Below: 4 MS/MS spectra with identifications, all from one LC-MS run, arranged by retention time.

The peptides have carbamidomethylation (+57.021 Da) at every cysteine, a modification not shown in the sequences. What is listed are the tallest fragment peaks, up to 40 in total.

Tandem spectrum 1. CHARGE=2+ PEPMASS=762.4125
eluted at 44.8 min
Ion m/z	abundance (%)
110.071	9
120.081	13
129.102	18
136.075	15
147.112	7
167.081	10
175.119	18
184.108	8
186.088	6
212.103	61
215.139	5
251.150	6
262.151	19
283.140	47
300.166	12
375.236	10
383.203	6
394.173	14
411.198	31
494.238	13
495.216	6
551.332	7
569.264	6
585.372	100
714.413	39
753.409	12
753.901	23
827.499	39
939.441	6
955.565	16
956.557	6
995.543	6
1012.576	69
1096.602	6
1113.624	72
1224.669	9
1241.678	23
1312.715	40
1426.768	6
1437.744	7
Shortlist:
* PNAQTGQLEPLLSR: 99%
Identified fragments: y1 (175.119); a2 (184.108); int(NA) (186.088); b2 (212.103); y2 (262.151); b3 (283.140); y3 (375.236); a4 (383.203); b4-NH3 (394.173); b4 (411.198); b5-H2O (494.238); b5-NH3 (495.216); b6 (569.264); y5 (585.372); y6 (714.413); p-H2O++ (753.409); p-NH3++ (753.901); y7 (827.499); y9-NH3 (995.543); y9 (1012.576); y10-NH3 (1096.602); y10 (1113.624); y11 (1241.678); y12 (1312.715); y13 (1426.768)

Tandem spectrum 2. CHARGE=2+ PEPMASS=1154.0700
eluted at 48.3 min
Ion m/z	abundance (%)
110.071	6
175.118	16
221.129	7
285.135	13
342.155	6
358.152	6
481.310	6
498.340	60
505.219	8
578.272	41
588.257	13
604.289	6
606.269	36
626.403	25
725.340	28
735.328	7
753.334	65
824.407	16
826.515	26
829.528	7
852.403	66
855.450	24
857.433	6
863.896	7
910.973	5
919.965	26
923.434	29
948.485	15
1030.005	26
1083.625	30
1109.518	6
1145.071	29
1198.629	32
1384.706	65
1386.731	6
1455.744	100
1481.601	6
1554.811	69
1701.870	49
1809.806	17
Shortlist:
* TFYGHFVAGEDQESIQPLLR: 99%
Identified fragments: immonium H (110.071); y1 (175.118); a2 (221.129); int(HF) (285.135); int(GHF) (342.155); int(YGH) (358.152); y4-NH3 (481.310); y4 (498.340); int(FYGH) (505.219); a5 (578.272); b5-H2O (588.257); b5 (606.269); y5 (626.403); a6 (725.340); b6-H2O (735.328); b6 (753.334); a7 (824.407); y7 (826.515); b7 (852.403); y16-H2O++ (910.973); y16++ (919.965); b8 (923.434); y17++ (948.485); y18++ (1030.005); y9 (1083.625); b10 (1109.518); p-H2O++ (1145.071); y10 (1198.629); y12 (1384.706); y13 (1455.744); y14 (1554.811); y15 (1701.870); b16 (1809.806)

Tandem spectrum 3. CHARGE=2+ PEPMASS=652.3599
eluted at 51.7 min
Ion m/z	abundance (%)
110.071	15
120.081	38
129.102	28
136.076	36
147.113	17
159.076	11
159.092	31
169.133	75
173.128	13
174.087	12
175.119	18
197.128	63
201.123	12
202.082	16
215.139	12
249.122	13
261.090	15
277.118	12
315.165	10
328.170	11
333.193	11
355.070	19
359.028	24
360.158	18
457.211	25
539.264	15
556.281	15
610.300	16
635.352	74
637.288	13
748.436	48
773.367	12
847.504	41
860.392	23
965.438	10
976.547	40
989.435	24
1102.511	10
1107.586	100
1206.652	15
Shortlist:
* PVMEVLPYLSR: 99%
Identified fragments: immonium Y (136.076); a2 (169.133); int(LS-CO) (173.128); y1 (175.119); b2 (197.128); int(LS) (201.123); int(ME) (261.090); b3 (328.170); int(VME) (360.158); b4 (457.211); b5 (556.281); y5 (635.352); y6 (748.436); y7 (847.504); y8 (976.547); y9 (1107.586); y10 (1206.652)

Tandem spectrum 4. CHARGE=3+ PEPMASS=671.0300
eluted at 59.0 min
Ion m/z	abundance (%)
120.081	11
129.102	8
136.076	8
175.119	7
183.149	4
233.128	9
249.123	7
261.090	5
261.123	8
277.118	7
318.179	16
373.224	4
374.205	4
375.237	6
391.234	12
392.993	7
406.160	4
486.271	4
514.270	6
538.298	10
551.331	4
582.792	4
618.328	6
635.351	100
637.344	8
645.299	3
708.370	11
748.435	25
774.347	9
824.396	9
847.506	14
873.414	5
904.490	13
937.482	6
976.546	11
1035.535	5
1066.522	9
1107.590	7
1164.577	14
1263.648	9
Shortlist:
* KYVPYGPVMEVLPYLSR: 99%
Identified fragments: immonium Y (136.076); y1 (175.119); int(PY-CO) (233.128); int(ME) (261.090); int(PY) (261.123); y5++ (318.179); b3-H2O (373.224); b3-NH3 (374.205); y3 (375.237); b3 (391.234); int(PYGPV) (514.270); y4 (538.298); b10++ (582.792); y5-NH3 (618.328); y5 (635.351); b6 (708.370); y6 (748.435); y7 (847.506); b8 (904.490); y8 (976.546); b9 (1035.535); y9 (1107.590); b10 (1164.577); b11 (1263.648)

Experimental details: Organism(s): Homo sapiens. Ions fragmented via HCD.